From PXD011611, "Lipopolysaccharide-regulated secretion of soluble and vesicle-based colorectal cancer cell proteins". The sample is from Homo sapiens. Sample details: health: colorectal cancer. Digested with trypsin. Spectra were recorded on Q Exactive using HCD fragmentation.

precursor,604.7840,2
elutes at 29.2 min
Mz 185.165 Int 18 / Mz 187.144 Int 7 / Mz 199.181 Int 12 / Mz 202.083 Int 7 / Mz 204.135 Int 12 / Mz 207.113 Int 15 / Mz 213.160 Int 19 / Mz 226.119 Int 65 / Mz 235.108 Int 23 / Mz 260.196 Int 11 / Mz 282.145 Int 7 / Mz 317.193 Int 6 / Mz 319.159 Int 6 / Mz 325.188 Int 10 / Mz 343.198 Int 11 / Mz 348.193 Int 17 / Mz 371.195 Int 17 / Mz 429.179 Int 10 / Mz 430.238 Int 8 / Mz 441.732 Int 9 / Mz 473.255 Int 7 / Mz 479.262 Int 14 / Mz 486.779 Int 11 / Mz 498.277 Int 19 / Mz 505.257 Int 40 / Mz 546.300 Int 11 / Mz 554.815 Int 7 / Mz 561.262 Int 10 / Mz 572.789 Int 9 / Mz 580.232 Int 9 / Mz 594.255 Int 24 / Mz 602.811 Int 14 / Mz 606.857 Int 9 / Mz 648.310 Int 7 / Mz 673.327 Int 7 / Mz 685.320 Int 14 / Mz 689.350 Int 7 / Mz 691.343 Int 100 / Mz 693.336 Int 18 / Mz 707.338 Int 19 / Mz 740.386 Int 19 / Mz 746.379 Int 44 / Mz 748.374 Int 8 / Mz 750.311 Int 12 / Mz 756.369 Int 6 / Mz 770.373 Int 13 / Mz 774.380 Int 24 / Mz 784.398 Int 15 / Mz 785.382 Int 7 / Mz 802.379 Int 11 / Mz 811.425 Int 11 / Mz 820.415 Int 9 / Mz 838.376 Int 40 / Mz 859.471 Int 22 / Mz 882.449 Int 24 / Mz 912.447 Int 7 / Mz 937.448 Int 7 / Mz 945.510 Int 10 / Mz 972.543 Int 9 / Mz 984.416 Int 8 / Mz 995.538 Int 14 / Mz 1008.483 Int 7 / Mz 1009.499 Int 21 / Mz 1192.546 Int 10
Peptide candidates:
1. (+27.99)-ATAVM(+15.99)PDGQFK | toss-up, 60%
2. AT(+27.99)AVM(+15.99)PDGQFK | long shot, 25%
Neutral mass: 1207.553 Da
Labelled peaks (top candidate):
y6	691.343
y7	838.376
y7-CH4SO	774.380
b4	371.195
y4	479.262
a4	343.198
precursor-CH4SO++	572.789
y9	1008.483
y8	937.448
y6-H2O	673.327